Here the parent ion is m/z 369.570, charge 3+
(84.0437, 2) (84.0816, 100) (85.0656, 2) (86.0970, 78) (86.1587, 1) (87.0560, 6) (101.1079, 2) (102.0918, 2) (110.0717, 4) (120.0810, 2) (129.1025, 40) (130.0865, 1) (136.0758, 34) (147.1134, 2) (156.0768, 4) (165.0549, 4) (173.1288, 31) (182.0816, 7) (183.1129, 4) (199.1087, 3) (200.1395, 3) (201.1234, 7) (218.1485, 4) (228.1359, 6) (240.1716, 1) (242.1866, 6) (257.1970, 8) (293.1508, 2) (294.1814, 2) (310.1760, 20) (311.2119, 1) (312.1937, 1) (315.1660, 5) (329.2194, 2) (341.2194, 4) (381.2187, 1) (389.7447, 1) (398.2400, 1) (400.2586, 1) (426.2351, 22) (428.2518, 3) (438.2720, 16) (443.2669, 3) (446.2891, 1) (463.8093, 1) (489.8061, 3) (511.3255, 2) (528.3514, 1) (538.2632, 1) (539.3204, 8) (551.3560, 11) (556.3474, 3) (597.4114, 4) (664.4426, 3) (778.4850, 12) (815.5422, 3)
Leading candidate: KSINIIKKY, 99%
Chemical formula: C52H91N13O13
Monoisotopic mass: 1105.6859 Da
Cleavages seen: 8 of 8
Protein's organism: Homo sapiens
Measured neutral mass: 1105.688 Da
Interpreted peaks: 84.0816 immonium K-NH3, 86.0970 immonium L/I, 87.0560 immonium N, 101.1079 a1, 136.0758 immonium Y, 173.1288 int(SI-CO), 182.0816 y1, 183.1129 int(SI-H2O), 199.1087 b2-NH3, 200.1395 int(IN-CO), 201.1234 int(SI), 228.1359 int(IN), 242.1866 int(IK), 257.1970 int(KK), 293.1508 y2-NH3, 310.1760 y2, 311.2119 b3-H2O, 312.1937 b3-NH3, 315.1660 int(SIN), 329.2194 b3, 341.2194 int(INI), 389.7447 y6²⁺, 426.2351 b4-NH3, 428.2518 int(SINI), 438.2720 y3, 443.2669 b4, 446.2891 y7²⁺, 489.8061 y8²⁺, 528.3514 a5, 539.3204 b5-NH3, 551.3560 y4, 556.3474 b5, 664.4426 y5, 778.4850 y6

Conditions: Source organism: Homo sapiens. Sample details: extract: MHC class I immunoprecipitated peptides. Enzyme: none (no digestion step). The instrument used was orbitrap.